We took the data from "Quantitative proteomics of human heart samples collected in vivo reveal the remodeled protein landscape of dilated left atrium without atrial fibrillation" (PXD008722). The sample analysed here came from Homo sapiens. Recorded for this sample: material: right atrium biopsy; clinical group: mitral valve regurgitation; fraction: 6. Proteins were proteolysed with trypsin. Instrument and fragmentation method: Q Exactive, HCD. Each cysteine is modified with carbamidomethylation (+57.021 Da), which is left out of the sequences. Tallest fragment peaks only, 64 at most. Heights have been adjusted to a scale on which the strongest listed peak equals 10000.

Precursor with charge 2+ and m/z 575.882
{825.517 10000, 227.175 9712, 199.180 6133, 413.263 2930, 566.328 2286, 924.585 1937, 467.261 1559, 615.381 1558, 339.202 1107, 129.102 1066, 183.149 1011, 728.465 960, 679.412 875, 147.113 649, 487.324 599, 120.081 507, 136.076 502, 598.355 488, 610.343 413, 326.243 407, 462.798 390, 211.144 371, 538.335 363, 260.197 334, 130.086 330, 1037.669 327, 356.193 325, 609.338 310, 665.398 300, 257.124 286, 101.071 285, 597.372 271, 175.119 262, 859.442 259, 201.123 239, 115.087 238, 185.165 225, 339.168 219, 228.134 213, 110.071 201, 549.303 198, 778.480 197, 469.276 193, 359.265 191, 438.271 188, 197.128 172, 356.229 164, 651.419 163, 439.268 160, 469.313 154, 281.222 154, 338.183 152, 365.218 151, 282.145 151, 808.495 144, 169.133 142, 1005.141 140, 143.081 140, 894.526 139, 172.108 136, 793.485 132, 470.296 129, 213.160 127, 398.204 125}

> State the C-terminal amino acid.
Lysine (K).

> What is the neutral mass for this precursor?
It comes to 1149.749 Da, via (m/z − 1.00728) × 2.

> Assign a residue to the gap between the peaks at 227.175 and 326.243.
The distance between the peaks is 99.068, which fits the residue mass of valine (V), 99.068.

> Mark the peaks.
147.11 [y1 +K], 260.20 [y2 +L], 359.27 [y3 +V], 487.32 [y4 +Q], 615.38 [y5 +Q], 728.47 [y6 +I], 825.52 [y7 +P], 413.26 [y7++], 924.59 [y8 +V], 462.80 [y8++], 1037.67 [y9 +L], 227.18 [b2 +IL], 326.24 [b3 +V], 129.10 [y1-H2O], 130.09 [y1-NH3], 469.31 [y4-H2O], 470.30 [y4-NH3], 598.36 [y5-NH3], 808.50 [y7-NH3], 199.18 [a2], 169.13 [internal VP-CO], 183.15 [internal PI-CO], 185.17 [internal LV-CO], 197.13 [internal VP], 211.14 [internal PI], 213.16 [internal LV], 228.13 [internal QV], 257.12 [internal QQ], 339.20 [internal PIQ], 356.19 [internal QQV], 438.27 [internal VPIQ], 467.26 [internal PIQQ], 469.28 [internal IQQV], 566.33 [internal PIQQV], 679.41 [internal PIQQVL], 101.07 [imm Q]

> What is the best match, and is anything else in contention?
#1 ILVPIQQVLK (99%)

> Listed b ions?
b2 and b3.

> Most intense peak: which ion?
Peak m/z 825.517 -> y7: the last 7 residues (PIQQVLK), charge 1+.

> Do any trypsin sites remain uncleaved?
None.